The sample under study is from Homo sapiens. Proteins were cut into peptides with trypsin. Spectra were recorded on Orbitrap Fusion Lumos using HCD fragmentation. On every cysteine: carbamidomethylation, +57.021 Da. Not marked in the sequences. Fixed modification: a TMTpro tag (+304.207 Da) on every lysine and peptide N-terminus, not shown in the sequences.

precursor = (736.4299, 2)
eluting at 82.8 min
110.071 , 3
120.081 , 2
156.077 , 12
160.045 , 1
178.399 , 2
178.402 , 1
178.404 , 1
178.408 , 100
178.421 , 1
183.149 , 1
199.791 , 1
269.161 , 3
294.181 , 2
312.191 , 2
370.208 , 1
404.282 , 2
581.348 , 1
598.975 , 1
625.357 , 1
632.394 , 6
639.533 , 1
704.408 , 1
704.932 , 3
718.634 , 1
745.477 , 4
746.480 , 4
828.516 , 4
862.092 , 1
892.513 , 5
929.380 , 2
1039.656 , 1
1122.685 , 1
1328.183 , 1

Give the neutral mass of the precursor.
1470.845 Da. Working: subtract the proton mass 1.00728 from the m/z, then multiply by 2.

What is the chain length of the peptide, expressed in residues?
The peptide is 10 residues long.

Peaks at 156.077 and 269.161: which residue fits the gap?
Measured gap 113.084 versus residue mass 113.084: a match to leucine or isoleucine (L/I).

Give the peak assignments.
110.071 is imm. H, 156.077 is y1, 269.161 is y2, 294.181 is int. PLT-18, 312.191 is int. PLT, 370.208 is y3, 404.282 is b1, 632.394 is b3, 745.477 is b4, 828.516 is b5-64, 892.513 is b5

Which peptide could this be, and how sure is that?
VLDIM[Oxidation]PLTLH 99%

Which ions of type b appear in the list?
b1, b3, b4 and b5.